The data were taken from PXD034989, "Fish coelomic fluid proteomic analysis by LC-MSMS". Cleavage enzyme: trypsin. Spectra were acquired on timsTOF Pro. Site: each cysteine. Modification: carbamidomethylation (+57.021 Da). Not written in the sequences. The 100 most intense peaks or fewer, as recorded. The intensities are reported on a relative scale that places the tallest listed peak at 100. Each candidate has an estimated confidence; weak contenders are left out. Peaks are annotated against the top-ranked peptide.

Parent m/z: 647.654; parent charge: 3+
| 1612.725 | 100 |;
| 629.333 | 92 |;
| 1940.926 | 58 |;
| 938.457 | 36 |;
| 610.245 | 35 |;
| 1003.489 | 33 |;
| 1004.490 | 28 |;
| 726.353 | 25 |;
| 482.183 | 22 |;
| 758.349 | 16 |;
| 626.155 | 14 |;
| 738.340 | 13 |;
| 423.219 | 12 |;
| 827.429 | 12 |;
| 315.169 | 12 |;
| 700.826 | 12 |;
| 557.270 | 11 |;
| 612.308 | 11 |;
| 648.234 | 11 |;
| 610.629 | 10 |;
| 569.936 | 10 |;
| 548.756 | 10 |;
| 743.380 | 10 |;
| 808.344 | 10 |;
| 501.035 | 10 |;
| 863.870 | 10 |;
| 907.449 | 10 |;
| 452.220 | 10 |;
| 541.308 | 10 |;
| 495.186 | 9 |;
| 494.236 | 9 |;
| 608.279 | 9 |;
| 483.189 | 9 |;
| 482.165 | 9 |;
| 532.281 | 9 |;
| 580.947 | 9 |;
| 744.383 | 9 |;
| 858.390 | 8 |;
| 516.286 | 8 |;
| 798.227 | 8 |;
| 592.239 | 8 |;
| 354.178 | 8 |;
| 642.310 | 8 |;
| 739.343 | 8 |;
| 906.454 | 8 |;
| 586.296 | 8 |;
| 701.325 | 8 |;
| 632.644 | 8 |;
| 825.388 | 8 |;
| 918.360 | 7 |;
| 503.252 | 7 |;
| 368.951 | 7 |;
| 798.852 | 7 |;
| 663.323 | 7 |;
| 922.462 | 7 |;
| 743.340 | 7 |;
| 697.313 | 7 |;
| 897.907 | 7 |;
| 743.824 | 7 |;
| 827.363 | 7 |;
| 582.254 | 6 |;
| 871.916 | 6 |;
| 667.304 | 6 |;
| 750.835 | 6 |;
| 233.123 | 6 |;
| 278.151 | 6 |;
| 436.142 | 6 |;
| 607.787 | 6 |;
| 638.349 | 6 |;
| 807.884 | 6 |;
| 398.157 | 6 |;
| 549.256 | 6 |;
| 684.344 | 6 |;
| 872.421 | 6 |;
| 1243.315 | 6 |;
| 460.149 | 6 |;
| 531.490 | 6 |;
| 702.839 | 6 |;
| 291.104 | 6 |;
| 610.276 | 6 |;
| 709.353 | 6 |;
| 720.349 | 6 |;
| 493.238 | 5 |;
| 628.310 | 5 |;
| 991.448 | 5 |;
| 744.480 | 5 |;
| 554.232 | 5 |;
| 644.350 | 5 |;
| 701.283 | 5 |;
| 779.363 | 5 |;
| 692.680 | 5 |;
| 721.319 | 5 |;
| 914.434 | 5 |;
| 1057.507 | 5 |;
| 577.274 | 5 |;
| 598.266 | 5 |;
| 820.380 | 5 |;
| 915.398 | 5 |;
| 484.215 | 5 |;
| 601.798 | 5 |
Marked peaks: 532.281 y4; 629.333 y5; 315.169 y5²⁺; 743.380 y6; 906.454 y7; 1003.489 y8; 700.826 y12²⁺; 758.349 y13²⁺; 1612.725 y14; 580.947 y15³⁺; 914.434 y16²⁺; 541.308 b5; 938.457 b9; 897.907 b16²⁺; 612.308 y5-NH3; 726.353 y6-NH3; 493.238 y8-H2O²⁺; 557.270 y9-H2O²⁺; 663.323 y11-H2O²⁺; 1940.926 precursor; 482.183 int PDGPD; 610.245 int PDGPDQ; 701.283 int PYNPND; 483.189 int PDGPD+i; 701.325 y12²⁺+i; 744.383 y6+i; 1004.490 y8+i
Proposed peptide: ISKPDGPDQPYNPNDRK
Assignment confidence: 0.99
Also possible: none
Calculated monoisotopic mass: 1939.9388 Da
Share of listed intensity explained: 53%
Bonds covered: 11 of 16
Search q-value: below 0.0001
Order not fixed by the main ion series: G6-Q9, N14-R16